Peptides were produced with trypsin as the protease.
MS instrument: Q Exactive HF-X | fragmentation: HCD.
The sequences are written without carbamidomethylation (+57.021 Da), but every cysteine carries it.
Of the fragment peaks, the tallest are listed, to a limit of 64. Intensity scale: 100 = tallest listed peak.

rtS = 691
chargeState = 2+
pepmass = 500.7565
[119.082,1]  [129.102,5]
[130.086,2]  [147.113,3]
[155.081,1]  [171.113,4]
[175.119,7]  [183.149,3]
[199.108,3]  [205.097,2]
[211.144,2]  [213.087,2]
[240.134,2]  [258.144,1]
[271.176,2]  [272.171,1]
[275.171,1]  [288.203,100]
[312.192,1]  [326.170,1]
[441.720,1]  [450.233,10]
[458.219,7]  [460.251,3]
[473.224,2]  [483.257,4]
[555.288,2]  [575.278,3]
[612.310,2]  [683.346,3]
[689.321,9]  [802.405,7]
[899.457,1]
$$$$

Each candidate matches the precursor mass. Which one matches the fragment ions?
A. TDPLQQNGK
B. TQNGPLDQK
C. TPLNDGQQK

Answer: C
Matched fragment ions of the b and y series: 5 for A, 4 for B and 10 for C.

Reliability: confident
Assigned peaks:
mz,ion
129.10,y1-H2O
130.09,y1-NH3
147.11,y1
171.11,a2
199.11,b2
258.14,y2-NH3
275.17,y2
312.19,b3
441.72,y8-NH3²⁺
450.23,y8²⁺
460.25,y4
575.28,y5
689.32,y6
802.41,y7
899.46,y8